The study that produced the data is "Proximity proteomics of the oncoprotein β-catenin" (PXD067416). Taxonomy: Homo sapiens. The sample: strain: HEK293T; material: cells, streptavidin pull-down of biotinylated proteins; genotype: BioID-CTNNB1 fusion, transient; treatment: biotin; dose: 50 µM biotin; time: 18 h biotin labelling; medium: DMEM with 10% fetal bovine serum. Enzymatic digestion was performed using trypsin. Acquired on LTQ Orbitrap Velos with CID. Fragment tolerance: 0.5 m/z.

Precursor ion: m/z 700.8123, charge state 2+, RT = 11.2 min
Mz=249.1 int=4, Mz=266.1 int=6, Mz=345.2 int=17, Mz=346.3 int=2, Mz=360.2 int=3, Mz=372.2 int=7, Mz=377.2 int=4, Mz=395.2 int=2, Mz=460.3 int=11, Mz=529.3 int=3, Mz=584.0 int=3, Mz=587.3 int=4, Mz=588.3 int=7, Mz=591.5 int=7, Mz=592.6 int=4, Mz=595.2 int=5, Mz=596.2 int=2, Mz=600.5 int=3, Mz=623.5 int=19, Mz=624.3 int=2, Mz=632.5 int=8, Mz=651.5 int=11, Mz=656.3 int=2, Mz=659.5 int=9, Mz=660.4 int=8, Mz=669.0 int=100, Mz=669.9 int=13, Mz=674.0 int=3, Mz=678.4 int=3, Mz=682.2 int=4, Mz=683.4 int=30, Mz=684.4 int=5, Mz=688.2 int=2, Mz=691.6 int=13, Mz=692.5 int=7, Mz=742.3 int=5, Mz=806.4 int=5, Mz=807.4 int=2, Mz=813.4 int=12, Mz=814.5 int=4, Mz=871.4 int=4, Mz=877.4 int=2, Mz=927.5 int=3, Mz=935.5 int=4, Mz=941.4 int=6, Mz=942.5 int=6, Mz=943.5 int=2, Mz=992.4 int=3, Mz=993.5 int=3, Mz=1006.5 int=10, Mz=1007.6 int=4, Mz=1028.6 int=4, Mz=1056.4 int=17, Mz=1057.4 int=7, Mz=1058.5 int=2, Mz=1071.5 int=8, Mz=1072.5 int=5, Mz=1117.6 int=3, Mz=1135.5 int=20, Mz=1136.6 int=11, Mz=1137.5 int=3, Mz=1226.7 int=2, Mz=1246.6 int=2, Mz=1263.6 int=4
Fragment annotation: 345.2 -> y3 +AVR, 460.3 -> y4 +N(+0.98), 588.3 -> y5 +Q, 659.5 -> y6 +A, 806.4 -> y7 +M(+15.99), 935.5 -> y8 +E, 1006.5 -> y9 +A, 1135.5 -> y10 +E, 1263.6 -> y11 +Q, 266.1 -> b2 +HQ, 395.2 -> b3 +E, 595.2 -> b5 +AE, 742.3 -> b6 +M(+15.99), 813.4 -> b7 +A, 941.4 -> b8 +Q, 1056.4 -> b9 +N(+0.98), 1117.6 -> y10-H2O, 1246.6 -> y11-NH3, 623.5 -> y11-H2O^2, 249.1 -> b2-NH3, 377.2 -> b3-H2O, 691.6 -> precursor-H2O^2, 596.2 -> b5+i, 807.4 -> y7+i, 814.5 -> b7+i, 1007.6 -> y9+i, 1057.4 -> b9+i, 1136.6 -> y10+i
Candidate peptides:
1. HQEAEM(+15.99)AQN(+0.98)AVR 0.98
Calculated monoisotopic mass: 1399.6150 Da
Mass error: -3.6 ppm
Share of listed intensity explained: 43%
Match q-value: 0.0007
Measured neutral mass: 1399.610 Da